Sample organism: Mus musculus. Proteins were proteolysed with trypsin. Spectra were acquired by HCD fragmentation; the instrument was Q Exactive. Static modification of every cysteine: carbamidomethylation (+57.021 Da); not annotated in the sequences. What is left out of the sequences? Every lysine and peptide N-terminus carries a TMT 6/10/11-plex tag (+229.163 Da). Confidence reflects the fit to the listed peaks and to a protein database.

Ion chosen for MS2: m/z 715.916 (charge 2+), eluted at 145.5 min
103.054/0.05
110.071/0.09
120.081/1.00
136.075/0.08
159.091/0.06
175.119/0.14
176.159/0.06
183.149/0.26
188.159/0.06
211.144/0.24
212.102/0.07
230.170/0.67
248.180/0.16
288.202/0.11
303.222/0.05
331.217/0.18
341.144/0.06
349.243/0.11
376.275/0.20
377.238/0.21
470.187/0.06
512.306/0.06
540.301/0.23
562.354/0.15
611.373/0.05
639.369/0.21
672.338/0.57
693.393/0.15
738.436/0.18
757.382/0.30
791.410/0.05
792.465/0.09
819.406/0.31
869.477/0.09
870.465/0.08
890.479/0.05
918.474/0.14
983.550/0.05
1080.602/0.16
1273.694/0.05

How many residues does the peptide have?
7 residues.

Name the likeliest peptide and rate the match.
- FYVVMWK (0.99)

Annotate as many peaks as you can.
120.081: imm. F; 230.170: tag ion; 540.301: b2; 377.238: b1; 639.369: b3; 376.275: y1; 738.436: b4; 562.354: y2; 693.393: y3; 349.243: a1; 792.465: y4; 869.477: b5; 136.075: imm. Y; 512.306: a2; 159.091: imm. W; 611.373: a3
Looks chimeric with: TPEDFVFPLLPNEELR (3+, m/z 715.72): 175.119: y1; 288.202: y2; 672.338: b4; 757.382: y6; 819.406: b5; 870.465: y7; 918.474: b6; 983.550: y8; 1080.602: y9